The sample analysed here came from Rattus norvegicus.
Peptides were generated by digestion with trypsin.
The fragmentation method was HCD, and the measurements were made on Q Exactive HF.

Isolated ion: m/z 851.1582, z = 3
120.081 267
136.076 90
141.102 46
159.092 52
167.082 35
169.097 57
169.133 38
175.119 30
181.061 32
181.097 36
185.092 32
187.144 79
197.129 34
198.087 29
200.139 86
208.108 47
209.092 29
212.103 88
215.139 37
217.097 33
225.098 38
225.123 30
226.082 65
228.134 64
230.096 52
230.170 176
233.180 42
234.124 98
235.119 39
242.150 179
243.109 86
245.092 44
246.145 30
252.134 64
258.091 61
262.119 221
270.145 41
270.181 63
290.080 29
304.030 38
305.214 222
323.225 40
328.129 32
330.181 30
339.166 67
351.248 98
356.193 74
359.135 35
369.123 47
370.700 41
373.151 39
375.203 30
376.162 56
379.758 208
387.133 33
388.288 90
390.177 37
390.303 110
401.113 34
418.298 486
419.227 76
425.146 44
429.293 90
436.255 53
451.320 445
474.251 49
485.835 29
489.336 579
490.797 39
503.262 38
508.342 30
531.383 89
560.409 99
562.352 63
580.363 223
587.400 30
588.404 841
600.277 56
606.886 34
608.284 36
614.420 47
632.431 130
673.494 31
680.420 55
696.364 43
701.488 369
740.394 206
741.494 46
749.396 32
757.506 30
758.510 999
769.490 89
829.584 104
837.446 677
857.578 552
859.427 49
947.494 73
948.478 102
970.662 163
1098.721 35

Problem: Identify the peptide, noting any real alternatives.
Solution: [TMTpro]-LAVIGVLQNFNIQPC[Carbamidomethyl]EK[TMTpro]
How sure: high, 99%
Could also be: n/a

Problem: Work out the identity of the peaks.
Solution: imm. F = 120.08; int. NI-28 = 200.14; int. NI = 228.13; int. PC[Carbamidomethyl]-28 = 230.10; int. NF-28 = 234.12; int. LQ = 242.15; int. QN = 243.11; int. PC[Carbamidomethyl] = 258.09; int. NF = 262.12; int. VIG = 270.18; int. C[Carbamidomethyl]E = 290.08; intact tag = 305.21; int. LQN = 356.19; int. PC[Carbamidomethyl]E-18 = 369.12; y3^2 = 370.70; int. FNI = 375.20; int. NFN = 376.16; int. PC[Carbamidomethyl]E = 387.13; int. QNF = 390.18; a1 = 390.30; b1 = 418.30; y4^2 = 419.23; y1 = 451.32; y5-18^2 = 474.25; b2 = 489.34; int. LQNF = 503.26; a3 = 560.41; y2-18 = 562.35; y2 = 580.36; b3 = 588.40; a4 = 673.49; b4 = 701.49; y3 = 740.39; b5 = 758.51; a6 = 829.58; y4 = 837.45; b6 = 857.58; y5-18 = 947.49; y5-17 = 948.48; b7 = 970.66; b8 = 1098.72

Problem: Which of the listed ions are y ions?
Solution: y1, y2, y3 and y4.

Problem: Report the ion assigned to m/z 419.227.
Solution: m/z 419.227 is assigned as y4^2, that is, the last 4 residues (PCEK), charge 2+.

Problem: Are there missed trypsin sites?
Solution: No site was missed.

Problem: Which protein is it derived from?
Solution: Cytochrome P450 3A18 (Cyp3a18, Q64581), residues 454 to 470.